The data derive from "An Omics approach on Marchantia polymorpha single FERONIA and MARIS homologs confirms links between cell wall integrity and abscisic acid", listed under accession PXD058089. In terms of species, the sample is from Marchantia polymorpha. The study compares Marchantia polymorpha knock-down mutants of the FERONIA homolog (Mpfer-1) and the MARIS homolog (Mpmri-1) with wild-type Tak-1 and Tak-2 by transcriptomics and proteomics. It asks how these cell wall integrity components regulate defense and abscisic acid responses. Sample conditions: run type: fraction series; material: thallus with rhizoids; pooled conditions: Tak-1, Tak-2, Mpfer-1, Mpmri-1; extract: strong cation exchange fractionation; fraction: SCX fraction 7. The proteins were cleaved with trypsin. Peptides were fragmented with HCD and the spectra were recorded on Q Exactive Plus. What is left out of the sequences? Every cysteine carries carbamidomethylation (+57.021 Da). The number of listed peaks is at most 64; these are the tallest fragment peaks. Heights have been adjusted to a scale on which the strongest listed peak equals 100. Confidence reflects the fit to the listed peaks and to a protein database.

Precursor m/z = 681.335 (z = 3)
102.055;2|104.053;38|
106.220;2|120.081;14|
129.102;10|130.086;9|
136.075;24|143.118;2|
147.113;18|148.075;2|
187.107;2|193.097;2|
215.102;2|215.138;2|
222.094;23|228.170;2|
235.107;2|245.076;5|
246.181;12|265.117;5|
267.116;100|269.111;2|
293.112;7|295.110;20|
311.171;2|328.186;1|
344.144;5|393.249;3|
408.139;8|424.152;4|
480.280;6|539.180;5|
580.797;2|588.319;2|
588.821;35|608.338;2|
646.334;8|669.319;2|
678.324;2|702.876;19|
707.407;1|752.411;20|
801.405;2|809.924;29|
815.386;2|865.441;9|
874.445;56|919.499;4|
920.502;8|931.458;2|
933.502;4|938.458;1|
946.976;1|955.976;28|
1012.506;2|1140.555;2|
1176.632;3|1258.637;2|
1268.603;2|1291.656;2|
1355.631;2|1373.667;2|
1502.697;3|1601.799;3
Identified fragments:
m/z 147.113: y1 +K
m/z 246.181: y2 +V
m/z 393.249: y3 +F
m/z 480.280: y4 +S
m/z 608.338: y5 +Q
m/z 707.407: y6 +V
m/z 933.502: y8 +PE
m/z 1176.632: y10 +SR
m/z 588.821: y10^2
m/z 1291.656: y11 +D
m/z 646.334: y11^2
m/z 702.876: y12^2 +L
m/z 752.411: y13^2 +V
m/z 809.924: y14^2 +D
m/z 874.445: y15^2 +E
m/z 955.976: y16^2 +Y
m/z 295.110: b2 +MY
m/z 424.152: b3 +E
m/z 539.180: b4 +D
m/z 129.102: y1-H2O
m/z 130.086: y1-NH3
m/z 228.170: y2-H2O
m/z 1601.799: y14-NH3
m/z 801.405: y14-NH3^2
m/z 865.441: y15-H2O^2
m/z 946.976: y16-H2O^2
m/z 267.116: a2
m/z 187.107: internal-DV-CO
m/z 215.102: internal-DV
m/z 235.107: internal-SF
m/z 245.076: internal-ED
m/z 265.117: internal-YE-CO
m/z 293.112: internal-YE
m/z 328.186: internal-DVL
m/z 344.144: internal-EDV
m/z 408.139: internal-YED
m/z 102.055: imm(E)
m/z 104.053: imm(M)
m/z 120.081: imm(F)
m/z 136.075: imm(Y)
First choice: MYEDVLDSRPEVQSFVK
Match probability: 0.99
Formula: C90H140N22O30S
Monoisotopic mass: 2040.9826 Da
Explained intensity: 87%
Bond coverage: 14 of 16
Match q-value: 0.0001
Protein match: Dienelactone hydrolase domain-containing protein (AXG93_59s1190, A0A176W2I1)
Residues: 198-214
Protein's organism: Marchantia polymorpha
Precursor neutral mass: 2040.983 Da
Order not fixed by the main ion series: S8-R9, P10-E11